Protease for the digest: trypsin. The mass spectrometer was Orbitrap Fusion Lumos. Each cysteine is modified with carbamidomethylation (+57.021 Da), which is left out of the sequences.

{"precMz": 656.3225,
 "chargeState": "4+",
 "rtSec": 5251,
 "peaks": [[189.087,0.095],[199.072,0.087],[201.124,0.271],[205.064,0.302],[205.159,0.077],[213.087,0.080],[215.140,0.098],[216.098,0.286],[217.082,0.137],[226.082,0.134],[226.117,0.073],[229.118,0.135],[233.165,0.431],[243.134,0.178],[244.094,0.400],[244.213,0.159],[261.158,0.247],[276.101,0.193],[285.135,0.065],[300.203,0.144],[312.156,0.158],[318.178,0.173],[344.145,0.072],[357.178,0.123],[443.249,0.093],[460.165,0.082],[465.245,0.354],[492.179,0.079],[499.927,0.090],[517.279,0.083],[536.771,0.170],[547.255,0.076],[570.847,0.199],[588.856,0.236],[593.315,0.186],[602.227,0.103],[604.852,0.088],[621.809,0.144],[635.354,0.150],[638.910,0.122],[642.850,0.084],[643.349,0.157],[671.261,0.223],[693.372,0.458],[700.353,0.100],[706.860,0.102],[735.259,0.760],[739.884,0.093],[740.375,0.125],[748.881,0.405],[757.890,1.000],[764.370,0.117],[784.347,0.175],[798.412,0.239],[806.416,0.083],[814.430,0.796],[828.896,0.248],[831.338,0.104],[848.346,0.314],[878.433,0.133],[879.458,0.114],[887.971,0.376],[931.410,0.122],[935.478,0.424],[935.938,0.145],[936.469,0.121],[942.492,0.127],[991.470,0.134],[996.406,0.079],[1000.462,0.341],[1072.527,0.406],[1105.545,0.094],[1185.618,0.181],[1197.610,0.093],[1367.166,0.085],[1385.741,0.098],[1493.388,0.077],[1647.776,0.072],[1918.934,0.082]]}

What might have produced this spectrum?
#1 M[Oxidation]GASEGADLFIETVLHHYGIFGNK (prob. 99%)

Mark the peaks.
{"189.09": "int(SE-CO)", "199.07": "int(SE-H2O)", "201.12": "int(TV)", "205.06": "b_2", "215.14": "int(IE-CO)", "216.10": "int(GAS)", "217.08": "int(SE)", "229.12": "int(DL)", "243.13": "int(IE)", "244.09": "int(GAD)", "261.16": "y_2", "276.10": "b_3", "318.18": "y_3", "357.18": "int(GADL)", "443.25": "int(IETV)", "465.25": "y_4", "492.18": "b_5", "536.77": "y_9++", "593.32": "y_10++", "602.23": "b_7-H2O", "635.35": "y_6", "642.85": "y_11++", "671.26": "b_8-CH4SO", "693.37": "y_12++", "735.26": "b_8", "748.88": "y_13-H2O++", "757.89": "y_13++", "784.35": "b_9-CH4SO", "798.41": "y_7", "814.43": "y_14++", "848.35": "b_9", "879.46": "y_15-NH3++", "887.97": "y_15++", "935.48": "y_8", "1072.53": "y_9", "1185.62": "y_10", "1385.74": "y_12"}

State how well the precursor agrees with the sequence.
Calc. m/z 656.3219, error +0.9 ppm.

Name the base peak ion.
m/z: 757.890 | Ion: y_13++ | Description: the last 13 residues (ETVLHHYGIFGNK), charge 2+